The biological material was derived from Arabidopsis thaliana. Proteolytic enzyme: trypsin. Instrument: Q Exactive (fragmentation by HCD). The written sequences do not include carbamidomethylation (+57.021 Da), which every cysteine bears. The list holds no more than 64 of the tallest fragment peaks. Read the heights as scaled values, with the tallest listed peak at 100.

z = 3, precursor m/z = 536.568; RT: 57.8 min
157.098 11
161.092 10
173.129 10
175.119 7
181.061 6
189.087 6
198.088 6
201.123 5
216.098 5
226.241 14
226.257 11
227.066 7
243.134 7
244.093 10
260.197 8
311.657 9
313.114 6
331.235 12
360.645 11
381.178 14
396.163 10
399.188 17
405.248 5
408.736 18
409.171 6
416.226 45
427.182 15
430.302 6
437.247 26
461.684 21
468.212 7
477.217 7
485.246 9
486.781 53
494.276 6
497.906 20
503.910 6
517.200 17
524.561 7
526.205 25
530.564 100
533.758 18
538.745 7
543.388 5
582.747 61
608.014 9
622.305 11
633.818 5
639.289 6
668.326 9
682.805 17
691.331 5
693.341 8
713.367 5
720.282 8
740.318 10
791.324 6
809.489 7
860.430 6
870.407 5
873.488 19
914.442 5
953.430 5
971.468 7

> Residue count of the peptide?
Peptide length = 14 residues.

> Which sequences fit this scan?
QDSILEMAHS(+79.97)PGSR [confident]

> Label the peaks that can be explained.
ion	m/z
y1	175.119
y4	416.226
y6	720.282
y6 2+	360.645
y7	791.324
y7 2+	396.163
y8 2+	461.684
y9 2+	526.205
y10 2+	582.747
y11 2+	639.289
y12 2+	682.805
y13 2+	740.318
b2	244.093
y5-H3PO4	485.246
y6-H3PO4	622.305
y6-H3PO4 2+	311.657
y7-H3PO4	693.341
y9-H3PO4	953.430
y9-H3PO4 2+	477.217
y9-H2O 2+	517.200
y10-H3PO4 2+	533.758
y12-H3PO4 2+	633.818
y13-H3PO4 2+	691.331
b2-NH3	227.066
b3-H2O	313.114
b4-NH3	427.182
b6-H2O	668.326
b8-H2O	870.407
a2	216.098
parent-H3PO4 3+	503.910
parent-H2O 3+	530.564
internal SI-CO	173.129
internal SI	201.123
internal LE	243.134